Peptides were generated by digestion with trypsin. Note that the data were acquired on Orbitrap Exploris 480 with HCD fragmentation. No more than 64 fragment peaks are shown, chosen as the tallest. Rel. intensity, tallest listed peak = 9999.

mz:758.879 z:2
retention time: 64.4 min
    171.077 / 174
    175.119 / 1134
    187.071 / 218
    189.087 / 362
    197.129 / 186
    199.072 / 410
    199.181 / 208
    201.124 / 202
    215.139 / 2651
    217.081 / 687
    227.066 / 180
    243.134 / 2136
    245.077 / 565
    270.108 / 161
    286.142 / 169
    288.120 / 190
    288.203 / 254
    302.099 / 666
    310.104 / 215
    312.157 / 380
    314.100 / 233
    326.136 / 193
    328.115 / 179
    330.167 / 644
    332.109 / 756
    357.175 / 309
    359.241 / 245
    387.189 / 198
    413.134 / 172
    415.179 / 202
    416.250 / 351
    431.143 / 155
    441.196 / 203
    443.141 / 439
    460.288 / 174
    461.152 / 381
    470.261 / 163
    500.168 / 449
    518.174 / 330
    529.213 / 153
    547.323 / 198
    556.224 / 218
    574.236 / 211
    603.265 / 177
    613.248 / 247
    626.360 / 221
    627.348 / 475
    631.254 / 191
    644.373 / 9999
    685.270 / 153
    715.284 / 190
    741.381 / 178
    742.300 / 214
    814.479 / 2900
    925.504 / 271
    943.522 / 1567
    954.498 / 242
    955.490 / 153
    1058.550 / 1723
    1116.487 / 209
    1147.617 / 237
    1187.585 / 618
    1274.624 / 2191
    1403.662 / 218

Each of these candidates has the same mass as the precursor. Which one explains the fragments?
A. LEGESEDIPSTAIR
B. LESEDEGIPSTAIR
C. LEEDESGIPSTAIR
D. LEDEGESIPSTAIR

Answer: B
A count of matched b and y ions gives 9 for A, 15 for B, 10 for C and 9 for D.

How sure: 99%
Matched peaks: 171.077 [int ST-H2O], 175.119 [y1], 187.071 [int EG], 189.087 [int ST], 199.072 [int ES-H2O], 215.139 [a2], 217.081 [int ES], 227.066 [int ED-H2O], 243.134 [b2], 245.077 [int ED], 286.142 [int PST], 288.203 [y2], 302.099 [int DEG], 312.157 [b3-H2O], 314.100 [int SED-H2O], 330.167 [b3], 332.109 [int SED], 357.175 [int PSTA], 359.241 [y3], 431.143 [int EDEG], 441.196 [b4-H2O], 460.288 [y4], 461.152 [int ESED], 470.261 [int PSTAI], 547.323 [y5], 556.224 [b5-H2O], 574.236 [b5], 626.360 [y6-H2O], 627.348 [y6-NH3], 644.373 [y6], 685.270 [b6-H2O], 814.479 [y8], 925.504 [y9-H2O], 943.522 [y9], 1058.550 [y10], 1187.585 [y11], 1274.624 [y12], 1403.662 [y13]